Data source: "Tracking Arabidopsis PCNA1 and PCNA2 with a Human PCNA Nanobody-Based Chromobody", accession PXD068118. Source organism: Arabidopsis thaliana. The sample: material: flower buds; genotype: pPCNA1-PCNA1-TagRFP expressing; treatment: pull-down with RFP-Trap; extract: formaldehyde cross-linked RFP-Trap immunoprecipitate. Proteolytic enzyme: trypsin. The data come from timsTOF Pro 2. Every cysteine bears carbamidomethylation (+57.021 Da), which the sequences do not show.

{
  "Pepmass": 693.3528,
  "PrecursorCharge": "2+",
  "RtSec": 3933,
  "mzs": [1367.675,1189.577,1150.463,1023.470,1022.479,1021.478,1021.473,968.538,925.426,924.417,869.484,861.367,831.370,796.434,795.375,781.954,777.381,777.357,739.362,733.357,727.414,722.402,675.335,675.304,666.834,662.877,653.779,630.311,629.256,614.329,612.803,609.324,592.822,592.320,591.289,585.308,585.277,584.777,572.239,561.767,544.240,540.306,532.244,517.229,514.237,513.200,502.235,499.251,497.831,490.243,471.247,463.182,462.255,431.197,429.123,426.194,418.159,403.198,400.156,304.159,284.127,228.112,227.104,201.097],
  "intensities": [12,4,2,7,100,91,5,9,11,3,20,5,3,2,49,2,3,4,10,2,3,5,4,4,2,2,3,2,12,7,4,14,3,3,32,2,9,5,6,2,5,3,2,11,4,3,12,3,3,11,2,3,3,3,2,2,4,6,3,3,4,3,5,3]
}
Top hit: SDSQVFLFLN(deam)SK, probability 25%
Marked peaks:
418.159  b4
462.255  y4
517.229  b5
592.320  y10++
592.822  y10++ isotope
609.324  y5
722.402  y6
777.381  b7
869.484  y7
968.538  y8